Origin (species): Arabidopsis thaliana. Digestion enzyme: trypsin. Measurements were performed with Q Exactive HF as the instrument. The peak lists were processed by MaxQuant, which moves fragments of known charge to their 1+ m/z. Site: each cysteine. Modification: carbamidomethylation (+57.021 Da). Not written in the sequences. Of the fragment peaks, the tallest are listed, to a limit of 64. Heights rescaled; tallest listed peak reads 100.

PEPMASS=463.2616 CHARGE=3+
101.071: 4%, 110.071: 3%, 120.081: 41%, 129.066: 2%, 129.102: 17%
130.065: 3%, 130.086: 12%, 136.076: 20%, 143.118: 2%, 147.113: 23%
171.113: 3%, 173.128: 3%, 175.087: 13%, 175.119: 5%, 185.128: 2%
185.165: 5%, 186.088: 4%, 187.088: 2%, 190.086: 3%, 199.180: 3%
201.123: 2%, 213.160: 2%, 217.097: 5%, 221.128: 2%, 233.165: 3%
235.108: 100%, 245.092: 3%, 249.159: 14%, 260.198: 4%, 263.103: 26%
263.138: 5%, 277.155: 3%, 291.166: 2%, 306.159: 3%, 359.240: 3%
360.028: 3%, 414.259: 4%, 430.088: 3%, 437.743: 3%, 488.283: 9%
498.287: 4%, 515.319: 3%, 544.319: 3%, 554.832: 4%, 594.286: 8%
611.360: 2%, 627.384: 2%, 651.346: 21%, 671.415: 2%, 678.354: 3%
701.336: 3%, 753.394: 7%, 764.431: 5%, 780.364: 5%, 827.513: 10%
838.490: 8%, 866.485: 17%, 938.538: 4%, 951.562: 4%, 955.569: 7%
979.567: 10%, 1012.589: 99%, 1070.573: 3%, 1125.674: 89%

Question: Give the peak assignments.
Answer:
- y1, 147.113
- y2, 260.198
- y5, 515.319
- y6, 671.415
- y8, 827.513
- y8^2+, 414.259
- y9, 955.569
- y10, 1012.589
- y11, 1125.674
- b2, 263.103
- y1-18, 129.102
- y1-17, 130.086
- y4-17^2+, 201.123
- y5-18^2+, 249.159
- y9-17, 938.538
- y11-17^2+, 554.832
- b2-18, 245.092
- a2, 235.108
- LG-28 internal, 143.118
- LG internal, 171.113
- AL internal, 185.128
- GQ internal, 186.088
- imm Q, 101.071
- imm F, 120.081

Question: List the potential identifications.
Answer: DFLGQGVRPSALK, probability 0.99

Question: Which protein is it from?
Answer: Beta-glucosidase 22 (BGLU22, Q9C8Y9), residues 508 to 520.